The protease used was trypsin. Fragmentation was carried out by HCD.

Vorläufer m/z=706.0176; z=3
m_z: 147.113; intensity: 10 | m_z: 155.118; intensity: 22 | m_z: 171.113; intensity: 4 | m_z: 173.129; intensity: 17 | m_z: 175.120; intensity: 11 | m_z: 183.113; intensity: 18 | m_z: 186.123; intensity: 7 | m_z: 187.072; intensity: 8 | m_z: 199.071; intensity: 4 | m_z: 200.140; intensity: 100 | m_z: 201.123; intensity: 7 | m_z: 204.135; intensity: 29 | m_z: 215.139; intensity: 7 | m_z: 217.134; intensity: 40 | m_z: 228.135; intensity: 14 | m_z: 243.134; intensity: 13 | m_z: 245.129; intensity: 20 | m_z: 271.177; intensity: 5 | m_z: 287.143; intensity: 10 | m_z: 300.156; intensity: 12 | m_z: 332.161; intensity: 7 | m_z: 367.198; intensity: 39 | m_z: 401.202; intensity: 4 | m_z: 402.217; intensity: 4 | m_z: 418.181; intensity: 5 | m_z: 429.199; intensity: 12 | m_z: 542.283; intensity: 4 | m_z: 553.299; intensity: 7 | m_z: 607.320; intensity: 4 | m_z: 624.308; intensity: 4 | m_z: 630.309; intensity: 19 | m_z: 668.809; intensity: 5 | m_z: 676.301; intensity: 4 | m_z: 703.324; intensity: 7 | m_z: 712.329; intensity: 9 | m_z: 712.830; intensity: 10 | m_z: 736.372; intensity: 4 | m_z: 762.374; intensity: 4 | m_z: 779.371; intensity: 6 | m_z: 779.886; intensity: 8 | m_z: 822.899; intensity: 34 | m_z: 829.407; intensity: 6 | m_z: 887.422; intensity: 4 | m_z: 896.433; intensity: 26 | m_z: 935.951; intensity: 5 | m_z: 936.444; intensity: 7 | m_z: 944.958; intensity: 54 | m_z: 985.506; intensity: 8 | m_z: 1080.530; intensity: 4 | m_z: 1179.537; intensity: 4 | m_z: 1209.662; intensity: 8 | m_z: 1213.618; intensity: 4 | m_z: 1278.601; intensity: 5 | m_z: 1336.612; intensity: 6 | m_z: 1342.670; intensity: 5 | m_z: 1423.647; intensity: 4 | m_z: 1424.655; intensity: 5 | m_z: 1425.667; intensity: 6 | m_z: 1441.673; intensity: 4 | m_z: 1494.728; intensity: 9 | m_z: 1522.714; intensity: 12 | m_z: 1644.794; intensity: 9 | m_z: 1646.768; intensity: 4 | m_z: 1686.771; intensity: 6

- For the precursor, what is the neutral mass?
  That works out to 2115.031 Da: (m/z − 1.00728) × 3.

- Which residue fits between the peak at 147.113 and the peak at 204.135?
  Gap: 57.022 | Match: glycine (G) | Residue mass: 57.021

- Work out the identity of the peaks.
  - 147.11: y1+ +K
- 204.14: y2+ +G
- 367.20: y3+ +Y
- 553.30: y5+ +SV
- 829.41: y7+ +FE
- 985.51: y8+ +R
- 1213.62: y10+ +ID
- 607.32: y10++
- 1342.67: y11+ +E
- 1644.79: y14+ +SSQ
- 822.90: y14++
- 896.43: y15++ +F
- 944.96: y16++ +P
- 630.31: y16+++
- 228.14: b2+ +NI
- 186.12: y2-H2O+
- 887.42: y15-H2O++
- 935.95: y16-H2O++
- 936.44: y16-NH3++
- 200.14: a2+
- 215.14: int. EI-CO
- 217.13: int. PF-CO
- 243.13: int. EI
- 245.13: int. PF
- 332.16: int. PFS

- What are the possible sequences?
  NIPFSSQEIDRFESVYGK
Est. probability: 99%
Alternatives: none close